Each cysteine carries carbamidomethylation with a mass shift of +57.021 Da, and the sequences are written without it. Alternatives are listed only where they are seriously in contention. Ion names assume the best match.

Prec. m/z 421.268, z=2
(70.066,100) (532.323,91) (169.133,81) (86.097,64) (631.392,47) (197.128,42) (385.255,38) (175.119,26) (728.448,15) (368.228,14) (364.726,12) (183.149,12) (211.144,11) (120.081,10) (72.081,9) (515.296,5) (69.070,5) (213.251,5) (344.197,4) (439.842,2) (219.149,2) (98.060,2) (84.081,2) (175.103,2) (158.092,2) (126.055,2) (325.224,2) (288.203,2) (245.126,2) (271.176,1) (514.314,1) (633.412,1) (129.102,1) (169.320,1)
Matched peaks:
175.119: y1 +R
288.203: y2 +L
385.255: y3 +P
532.323: y4 +F
631.392: y5 +V
728.448: y6 +P
364.726: y6^2+
211.144: b2 +IP
158.092: y1-NH3
271.176: y2-NH3
368.228: y3-NH3
514.314: y4-H2O
515.296: y4-NH3
183.149: a2
169.133: PV-CO internal
197.128: PV internal
245.126: FP internal
344.197: PVF internal
70.066: P immonium
72.081: V immonium
86.097: L/I immonium
120.081: F immonium
Peptide call: IPVFPLR
Match confidence: 0.99
Modifications: none
Calculated mass: 840.5222 Da
Share of listed intensity explained: 96%
Bond coverage: 6 of 6
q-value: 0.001
Precursor neutral mass: 840.521 Da
Order taken from the database: none

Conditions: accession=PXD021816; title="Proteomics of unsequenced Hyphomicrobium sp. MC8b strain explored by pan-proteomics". The sample is from Hyphomicrobium sp. MC8b. Conditions of this sample: strain: MC8b; material: cells; medium: mineral minimal medium; time: exponential phase; genome: PRJEB40967. Enzyme used for proteolysis: trypsin. Acquisition was done on Q Exactive HF.